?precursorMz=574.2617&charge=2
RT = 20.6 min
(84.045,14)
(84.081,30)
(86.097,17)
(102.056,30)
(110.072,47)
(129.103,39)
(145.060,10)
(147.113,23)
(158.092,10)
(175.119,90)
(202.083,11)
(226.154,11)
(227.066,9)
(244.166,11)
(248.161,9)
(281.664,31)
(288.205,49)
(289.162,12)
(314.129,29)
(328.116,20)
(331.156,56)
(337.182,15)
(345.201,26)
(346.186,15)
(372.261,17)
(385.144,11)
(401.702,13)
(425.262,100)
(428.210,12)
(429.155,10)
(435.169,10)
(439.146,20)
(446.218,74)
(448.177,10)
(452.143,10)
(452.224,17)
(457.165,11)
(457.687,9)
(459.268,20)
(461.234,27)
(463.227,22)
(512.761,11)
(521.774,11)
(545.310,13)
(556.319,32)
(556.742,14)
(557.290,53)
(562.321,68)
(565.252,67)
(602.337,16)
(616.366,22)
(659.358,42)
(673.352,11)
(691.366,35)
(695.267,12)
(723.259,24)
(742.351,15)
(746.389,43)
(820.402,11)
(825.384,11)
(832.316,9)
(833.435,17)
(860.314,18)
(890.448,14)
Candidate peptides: {"(-18.01)-EDTEEHHLR": "likely, 75%"}
Neutral mass: 1146.509 Da
Peaks accounted for:
425.262 y3
175.119 y1
562.321 y4
565.252 p-H2O(2+)
288.205 y2
110.072 imm. H
691.366 y5
281.664 y4(2+)
102.056 imm. E
461.234 y7(2+)
723.259 b6
328.116 b3
439.146 b4-H2O
860.314 b7
452.224 y7-H2O(2+)
86.097 imm. L/I
337.182 y5-H2O(2+)
346.186 y5(2+)
84.045 a1
401.702 y6-H2O(2+)
695.267 a6
820.402 y6
457.165 b4
673.352 y5-H2O
158.092 y1-NH3
227.066 b2

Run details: The origin of the sample is Homo sapiens. Experimental condition: material: cells; extract: anti-Flag immunoprecipitation. Enzymatic digestion was performed using trypsin. Fragmentation was carried out by HCD, with Q Exactive HF as the instrument.